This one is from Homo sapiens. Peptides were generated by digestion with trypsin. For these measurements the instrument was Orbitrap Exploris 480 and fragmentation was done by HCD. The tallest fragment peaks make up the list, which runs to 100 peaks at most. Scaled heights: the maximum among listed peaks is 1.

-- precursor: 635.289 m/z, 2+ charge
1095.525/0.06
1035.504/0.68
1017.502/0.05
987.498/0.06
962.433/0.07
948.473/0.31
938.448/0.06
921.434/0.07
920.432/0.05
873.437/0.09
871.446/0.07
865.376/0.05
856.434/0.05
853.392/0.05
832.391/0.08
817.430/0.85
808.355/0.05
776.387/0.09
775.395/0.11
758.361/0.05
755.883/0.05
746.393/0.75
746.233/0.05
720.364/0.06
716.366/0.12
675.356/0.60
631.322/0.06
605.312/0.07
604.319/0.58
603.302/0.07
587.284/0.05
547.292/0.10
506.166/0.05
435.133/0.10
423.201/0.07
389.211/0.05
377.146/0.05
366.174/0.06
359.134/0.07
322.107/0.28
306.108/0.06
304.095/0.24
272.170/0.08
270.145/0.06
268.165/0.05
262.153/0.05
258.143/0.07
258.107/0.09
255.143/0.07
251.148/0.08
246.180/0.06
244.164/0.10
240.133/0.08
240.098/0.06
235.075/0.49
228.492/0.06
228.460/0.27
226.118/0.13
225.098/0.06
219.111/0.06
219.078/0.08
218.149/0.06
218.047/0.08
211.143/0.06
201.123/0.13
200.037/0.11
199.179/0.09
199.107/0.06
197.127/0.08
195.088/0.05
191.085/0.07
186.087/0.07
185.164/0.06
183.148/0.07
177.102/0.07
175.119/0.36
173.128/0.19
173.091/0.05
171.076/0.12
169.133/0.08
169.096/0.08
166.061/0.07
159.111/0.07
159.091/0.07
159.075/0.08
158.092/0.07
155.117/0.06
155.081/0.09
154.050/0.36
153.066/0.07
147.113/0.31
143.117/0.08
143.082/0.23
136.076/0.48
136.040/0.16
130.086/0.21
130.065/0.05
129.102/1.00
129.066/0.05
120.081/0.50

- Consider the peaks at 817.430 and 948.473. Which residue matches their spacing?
  Spacing 131.043 -> methionine (M), residue mass 131.040.

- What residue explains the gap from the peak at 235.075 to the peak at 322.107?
  Gap: 87.032 | Match: serine (S) | Residue mass: 87.032

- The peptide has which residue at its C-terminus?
  Proline, i.e. P.

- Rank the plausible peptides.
  #1 SM(+15.99)SMAAAGGAFRP (confidence 99%)

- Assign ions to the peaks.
  120.081 -> Imm-F | 171.076 -> b2-CH4SO+ | 186.087 -> int(AGG) | 235.075 -> b2+ | 255.143 -> y2-NH3+ | 258.107 -> b3-CH4SO+ | 272.170 -> y2+ | 304.095 -> b3-H2O+ | 322.107 -> b3+ | 435.133 -> b4-H2O+ | 506.166 -> b5-H2O+ | 547.292 -> y5+ | 604.319 -> y6+ | 675.356 -> y7+ | 746.393 -> y8+ | 817.430 -> y9+ | 948.473 -> y10+ | 1017.502 -> y11-H2O+ | 1035.504 -> y11+

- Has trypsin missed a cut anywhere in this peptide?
  Zero.

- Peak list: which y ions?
  y2, y5, y6, y7, y8, y9, y10 and y11.

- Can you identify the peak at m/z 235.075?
  m/z 235.075: b2+, the first 2 residues (SM), charge 1+.